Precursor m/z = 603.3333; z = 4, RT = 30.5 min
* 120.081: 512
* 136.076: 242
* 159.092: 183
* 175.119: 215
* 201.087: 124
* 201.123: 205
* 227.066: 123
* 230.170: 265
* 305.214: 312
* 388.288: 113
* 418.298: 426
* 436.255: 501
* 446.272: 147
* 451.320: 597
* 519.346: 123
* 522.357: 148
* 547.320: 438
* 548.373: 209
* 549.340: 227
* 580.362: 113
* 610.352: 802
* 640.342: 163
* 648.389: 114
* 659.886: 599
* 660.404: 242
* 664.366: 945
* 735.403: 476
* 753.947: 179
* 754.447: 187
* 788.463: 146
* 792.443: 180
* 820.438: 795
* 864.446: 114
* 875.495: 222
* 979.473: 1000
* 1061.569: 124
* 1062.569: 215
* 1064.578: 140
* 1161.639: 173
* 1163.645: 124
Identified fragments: internal AE 201.09; whole tag 305.21; b_1 436.26; y_1 451.32; b_2 549.34; y_2 580.36; y_8^2+ 610.35; y_9^2+ 659.89; b_3 664.37; b_4 735.40; y_4 792.44; b_5 864.45; b_6 979.47
Assignment: [+304.2071]-MLDAEDIVGTLRPDEK[+304.2071]
Probability: 0.99
Mods: a TMTpro tag on the N-terminus and a TMTpro tag on K16; Formula: C92[13C]14H178N22[15N]4O34S; Monoisotopic mass: 2409.3071 Da; Precursor error: -1.2 ppm; Bond coverage: 11 of 15; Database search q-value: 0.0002; Organism: Mus musculus; Neutral mass: 2409.304 Da
Another precursor seems to contribute: [+304.2071]-ITEGDLSQLTASIR, 3+, precursor 603.34. Ions: y_1 175.12; y_4 446.27; b_2 519.35; y_5 547.32; b_3 648.39; y_6 660.40; y_7 788.46; b_5 820.44; y_8 875.50

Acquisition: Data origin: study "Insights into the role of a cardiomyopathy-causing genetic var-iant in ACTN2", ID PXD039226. The sample is from Mus musculus. The digesting enzyme was trypsin. Mass spectrometer: Q Exactive HF.